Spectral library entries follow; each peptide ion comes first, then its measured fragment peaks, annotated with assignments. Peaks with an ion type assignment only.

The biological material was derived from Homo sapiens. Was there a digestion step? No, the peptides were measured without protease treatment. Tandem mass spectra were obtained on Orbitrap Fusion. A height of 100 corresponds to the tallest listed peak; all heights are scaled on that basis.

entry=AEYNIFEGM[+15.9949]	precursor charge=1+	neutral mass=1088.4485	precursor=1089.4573
MZ	rel. int.	assignment
159.077	23	y2-64
166.053	34	y1
173.092	23	a2
201.087	76	b2
223.075	100	y2
334.107	48	y3-18
334.140	23	int FEG
352.117	10	y3
364.151	51	b3
375.203	17	int NIF
389.146	42	int EYN-18
390.203	9	int IFE
391.198	46	int YNI
407.157	37	int EYN
450.199	18	a4
460.183	11	b4-18
461.167	27	b4-17
478.194	90	b4
481.176	8	y4-18
499.186	37	y4
504.245	6	int NIFE
520.240	13	int EYNI
563.283	38	a5
573.267	6	b5-18
574.251	19	b5-17
591.278	69	b5
612.270	9	y5
721.319	14	b6-17
738.347	11	b6
Assignment confidence: 99%